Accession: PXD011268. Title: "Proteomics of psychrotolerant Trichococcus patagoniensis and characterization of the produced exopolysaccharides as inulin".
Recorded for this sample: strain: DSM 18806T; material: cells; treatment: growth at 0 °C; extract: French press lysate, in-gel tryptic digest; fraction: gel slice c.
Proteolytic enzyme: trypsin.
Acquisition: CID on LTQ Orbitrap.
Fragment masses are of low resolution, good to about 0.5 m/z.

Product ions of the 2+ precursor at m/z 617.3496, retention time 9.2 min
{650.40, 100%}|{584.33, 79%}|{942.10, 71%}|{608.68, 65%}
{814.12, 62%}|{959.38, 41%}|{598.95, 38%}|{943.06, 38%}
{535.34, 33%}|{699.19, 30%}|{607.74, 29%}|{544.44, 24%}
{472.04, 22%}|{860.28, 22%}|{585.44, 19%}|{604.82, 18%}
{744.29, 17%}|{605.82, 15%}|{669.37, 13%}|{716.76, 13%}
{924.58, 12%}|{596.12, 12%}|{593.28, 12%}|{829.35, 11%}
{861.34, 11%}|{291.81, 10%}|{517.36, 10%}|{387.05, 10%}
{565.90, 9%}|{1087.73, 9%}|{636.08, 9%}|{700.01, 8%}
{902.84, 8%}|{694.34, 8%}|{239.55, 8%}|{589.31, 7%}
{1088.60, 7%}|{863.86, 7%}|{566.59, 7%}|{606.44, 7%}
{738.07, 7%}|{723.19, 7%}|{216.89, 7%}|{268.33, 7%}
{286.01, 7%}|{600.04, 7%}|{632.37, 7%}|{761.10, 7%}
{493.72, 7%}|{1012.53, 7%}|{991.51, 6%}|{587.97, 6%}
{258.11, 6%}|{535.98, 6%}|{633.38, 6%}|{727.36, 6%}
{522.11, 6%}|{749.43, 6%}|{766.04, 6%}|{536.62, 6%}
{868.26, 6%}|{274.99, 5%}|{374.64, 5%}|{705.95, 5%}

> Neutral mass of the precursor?
Evaluating 2 × (m/z − 1.00728) gives 1232.685 Da.

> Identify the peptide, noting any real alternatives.
YKKDDPIVQK, probability 99%

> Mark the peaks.
584.33 -> y5 | 699.19 -> y6 | 814.12 -> y7 | 942.10 -> y8 | 291.81 -> b2 | 535.34 -> b4 | 650.40 -> b5 | 860.28 -> b7 | 959.38 -> b8 | 544.44 -> b9++ | 258.11 -> y2-NH3 | 608.68 -> prec-H2O++ | 585.44 -> y5 M+1 | 700.01 -> y6 M+1 | 861.34 -> b7 M+1 | 943.06 -> y8 M+1

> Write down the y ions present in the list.
y5, y6, y7 and y8.

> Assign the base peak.
That's b5 at m/z 650.40, in other words the first 5 residues (YKKDD), charge 1+.

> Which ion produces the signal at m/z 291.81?
The annotation at m/z 291.81 is b2, which stands for the first 2 residues (YK), charge 1+.